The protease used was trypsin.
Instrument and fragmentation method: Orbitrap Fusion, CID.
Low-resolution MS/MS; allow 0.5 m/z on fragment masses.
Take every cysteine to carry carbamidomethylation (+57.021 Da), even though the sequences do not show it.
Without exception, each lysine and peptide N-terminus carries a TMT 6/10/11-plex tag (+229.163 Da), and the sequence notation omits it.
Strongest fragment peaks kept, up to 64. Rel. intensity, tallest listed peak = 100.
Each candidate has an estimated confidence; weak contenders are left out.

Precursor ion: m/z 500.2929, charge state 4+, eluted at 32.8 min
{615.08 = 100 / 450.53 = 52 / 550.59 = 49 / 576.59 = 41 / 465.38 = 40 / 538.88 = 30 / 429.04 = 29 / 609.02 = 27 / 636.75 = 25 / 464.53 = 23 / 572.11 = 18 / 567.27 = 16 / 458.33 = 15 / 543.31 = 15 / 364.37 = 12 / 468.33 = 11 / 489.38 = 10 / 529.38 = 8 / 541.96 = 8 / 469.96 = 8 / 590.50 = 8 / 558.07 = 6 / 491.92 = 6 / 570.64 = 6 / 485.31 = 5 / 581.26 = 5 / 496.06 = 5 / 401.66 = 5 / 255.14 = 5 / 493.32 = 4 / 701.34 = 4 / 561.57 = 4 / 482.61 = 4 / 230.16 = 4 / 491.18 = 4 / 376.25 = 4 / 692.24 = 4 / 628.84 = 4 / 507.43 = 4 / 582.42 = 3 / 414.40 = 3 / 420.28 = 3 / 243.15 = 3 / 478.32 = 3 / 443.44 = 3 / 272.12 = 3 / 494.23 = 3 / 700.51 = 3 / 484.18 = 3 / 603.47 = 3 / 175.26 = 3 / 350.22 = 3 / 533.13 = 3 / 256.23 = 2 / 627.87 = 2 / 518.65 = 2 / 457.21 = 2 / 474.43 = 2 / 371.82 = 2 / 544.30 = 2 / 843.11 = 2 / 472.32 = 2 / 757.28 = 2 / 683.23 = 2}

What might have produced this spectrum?
VRIEGDNENKLPR (0.99)

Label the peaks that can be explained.
y1 +R = 175.26; y2 +P = 272.12; y5^2 +NKL = 429.04; y6^2 +E = 493.32; y7^2 +N = 550.59; y9^2 +GD = 636.75; b2 +VR = 485.31; b4^2 +IE = 364.37; b6^2 +GD = 450.53; b7^2 +N = 507.43; b8^2 +E = 572.11; b9^2 +N = 628.84; b10^3 +K = 538.88; b11^3 +L = 576.59; b12^3 +P = 609.02; b2-NH3 = 468.33

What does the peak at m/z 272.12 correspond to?
The ion y2 gives the peak at m/z 272.12; it corresponds to the last 2 residues (PR), charge 1+.

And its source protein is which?
RNA-binding protein FXR1 (FXR1, P51114), residues 316 to 328.

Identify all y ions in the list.
y1, y2, y5, y6, y7 and y9.

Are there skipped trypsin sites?
Yes, 2; the enzyme did not cut after R2 and K10.